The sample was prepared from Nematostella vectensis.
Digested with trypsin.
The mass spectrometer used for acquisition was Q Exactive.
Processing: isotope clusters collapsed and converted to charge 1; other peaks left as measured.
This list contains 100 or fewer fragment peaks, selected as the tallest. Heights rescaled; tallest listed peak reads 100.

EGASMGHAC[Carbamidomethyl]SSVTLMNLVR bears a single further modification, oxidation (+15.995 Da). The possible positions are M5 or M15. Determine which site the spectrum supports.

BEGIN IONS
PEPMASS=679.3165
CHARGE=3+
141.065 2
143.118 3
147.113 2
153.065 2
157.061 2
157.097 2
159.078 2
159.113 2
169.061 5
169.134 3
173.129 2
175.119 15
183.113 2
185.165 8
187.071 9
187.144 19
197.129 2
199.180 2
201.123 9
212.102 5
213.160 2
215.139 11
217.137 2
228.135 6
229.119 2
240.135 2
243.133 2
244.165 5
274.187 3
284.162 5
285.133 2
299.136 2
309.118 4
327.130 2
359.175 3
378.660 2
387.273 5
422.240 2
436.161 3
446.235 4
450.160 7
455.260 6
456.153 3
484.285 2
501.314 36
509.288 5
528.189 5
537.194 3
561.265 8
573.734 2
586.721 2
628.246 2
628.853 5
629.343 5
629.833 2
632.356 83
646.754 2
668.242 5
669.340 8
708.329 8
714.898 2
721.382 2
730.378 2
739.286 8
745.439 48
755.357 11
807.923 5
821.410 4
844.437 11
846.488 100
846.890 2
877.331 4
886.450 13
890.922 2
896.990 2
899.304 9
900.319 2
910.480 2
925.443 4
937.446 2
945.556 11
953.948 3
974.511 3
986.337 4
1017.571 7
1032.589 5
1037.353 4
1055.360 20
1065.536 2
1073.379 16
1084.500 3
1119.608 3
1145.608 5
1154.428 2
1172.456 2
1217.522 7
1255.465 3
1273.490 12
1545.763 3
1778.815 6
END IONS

The site of modification is M5; the peptide is EGASM[Oxidation]GHAC[Carbamidomethyl]SSVTLMNLVR. The site that agrees with y_5 at 632.356, y_6 at 745.439 and y_7 at 846.488 is M5 and not M15.

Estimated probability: 98%
Peak labels:
y_1	175.119
y_2	274.187
y_3	387.273
y_4	501.314
y_5	632.356
y_6	745.439
y_7	846.488
y_8	945.556
y_9	1032.589
y_10	1119.608
y_17^2	925.443
y_18^2	953.948
b_2	187.071
y_4-NH3	484.285
b_2-H2O	169.061
b_4-H2O	327.130
b_7-H2O	668.242
b_8-H2O	739.286
b_9-H2O	899.304
b_9-H2O^2	450.160
b_10-H2O	986.337
b_11-H2O	1073.379
b_11-H2O^2	537.194
b_12-H2O	1172.456
b_12-H2O^2	586.721
b_13-H2O	1273.490
a_2	159.078
int. VT-CO	173.129
int. VT-H2O	183.113
int. LV-CO	185.165
int. TL-CO	187.144
int. TL-H2O	197.129
int. VT	201.123
int. LV	213.160
int. TL	215.139
int. NL	228.135
int. LMN	359.175